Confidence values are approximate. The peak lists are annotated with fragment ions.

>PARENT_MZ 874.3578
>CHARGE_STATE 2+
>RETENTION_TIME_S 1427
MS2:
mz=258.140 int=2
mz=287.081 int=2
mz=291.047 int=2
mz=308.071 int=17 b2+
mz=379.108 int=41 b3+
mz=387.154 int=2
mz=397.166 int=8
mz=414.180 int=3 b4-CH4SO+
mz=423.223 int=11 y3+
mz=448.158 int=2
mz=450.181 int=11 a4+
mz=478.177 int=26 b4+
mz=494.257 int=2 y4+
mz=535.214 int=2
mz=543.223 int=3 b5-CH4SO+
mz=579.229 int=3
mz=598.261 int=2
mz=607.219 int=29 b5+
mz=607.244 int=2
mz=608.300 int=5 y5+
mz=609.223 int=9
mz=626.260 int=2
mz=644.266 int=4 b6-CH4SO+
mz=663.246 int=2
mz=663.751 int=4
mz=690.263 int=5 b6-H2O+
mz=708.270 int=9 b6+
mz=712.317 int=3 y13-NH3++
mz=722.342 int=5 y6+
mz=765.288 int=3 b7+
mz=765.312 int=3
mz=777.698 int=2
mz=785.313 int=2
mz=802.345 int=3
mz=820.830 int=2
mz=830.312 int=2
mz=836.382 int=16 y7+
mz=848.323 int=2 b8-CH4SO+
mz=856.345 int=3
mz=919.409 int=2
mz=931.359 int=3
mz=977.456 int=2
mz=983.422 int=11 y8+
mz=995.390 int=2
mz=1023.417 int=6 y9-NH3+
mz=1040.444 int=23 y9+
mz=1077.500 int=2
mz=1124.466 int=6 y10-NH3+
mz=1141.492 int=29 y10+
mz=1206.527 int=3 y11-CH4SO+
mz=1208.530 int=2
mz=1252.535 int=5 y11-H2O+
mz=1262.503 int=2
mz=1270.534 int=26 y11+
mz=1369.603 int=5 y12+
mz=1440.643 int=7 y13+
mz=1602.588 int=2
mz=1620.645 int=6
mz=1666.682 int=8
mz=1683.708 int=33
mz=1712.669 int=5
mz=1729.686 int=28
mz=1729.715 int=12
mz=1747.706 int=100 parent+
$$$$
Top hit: M(ox)C(cam)AVETGM(ox)NNNAFEK
How sure: 99%
Mods: oxidation on M1, carbamidomethylation on C2 and oxidation on M8 | Precursor error: -0.1 ppm | Intensity explained: 71% | Bonds covered: 11 of 14

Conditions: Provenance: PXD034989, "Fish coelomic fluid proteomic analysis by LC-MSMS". The study characterises the proteome of rainbow trout coelomic fluid and looks for proteins that explain why salmonid eggs stay viable after ovulation. Coelomic fluid from three salmonid species was compared with ovarian fluid from non-salmonid fishes. Rainbow trout coelomic fluid was also fractionated by gel filtration and anion exchange, and the fractions that preserved egg viability were analysed. The proteins were cleaved with trypsin. MS/MS acquired on timsTOF Pro.